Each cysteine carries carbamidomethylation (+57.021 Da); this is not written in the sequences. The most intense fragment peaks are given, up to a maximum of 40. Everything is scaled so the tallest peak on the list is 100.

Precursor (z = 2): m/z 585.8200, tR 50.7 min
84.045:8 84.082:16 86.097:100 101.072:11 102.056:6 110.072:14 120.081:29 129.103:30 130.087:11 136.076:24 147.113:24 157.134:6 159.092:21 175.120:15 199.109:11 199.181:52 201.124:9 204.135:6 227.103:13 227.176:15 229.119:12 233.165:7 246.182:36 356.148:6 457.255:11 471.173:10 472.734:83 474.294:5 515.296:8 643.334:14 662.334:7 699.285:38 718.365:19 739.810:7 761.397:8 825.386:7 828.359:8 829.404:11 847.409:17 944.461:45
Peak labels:
147.113 → y1 +K
246.182 → y2 +V
474.294 → y4 +LD
718.365 → y6 +ED
847.409 → y7 +E
944.461 → y8 +P
472.734 → y8 2+
227.176 → b2 +LL
129.103 → y1-H2O
130.087 → y1-NH3
829.404 → y7-H2O
199.181 → a2
199.109 → int. PE-CO
201.124 → int. DL-CO
227.103 → int. PE
229.119 → int. DL
356.148 → int. PEE
471.173 → int. PEED
699.285 → int. PEEDLD
84.045 → imm. E-H2O
84.082 → imm. K-NH3
86.097 → imm. L/I
102.056 → imm. E
Best hit: LLPEEDLDVK
Probability correct: 99%
Other candidates: none close
Error: +6.4 ppm
Matched intensity: 74%
Cleavages seen: 6 of 9
Species: Homo sapiens

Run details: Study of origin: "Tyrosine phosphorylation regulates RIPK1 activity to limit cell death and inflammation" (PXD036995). The sample was obtained from Homo sapiens. Sample conditions: strain: HEK293T; material: cells; genotype: overexpression of Flag-tagged human RIPK1; treatment: anti-Flag pull-down of Flag-RIPK1; extract: anti-Flag immunoprecipitate, in-gel tryptic digest. Enzyme used for proteolysis: trypsin. The peptide ions were fragmented by HCD; the mass spectrometer was Orbitrap Fusion.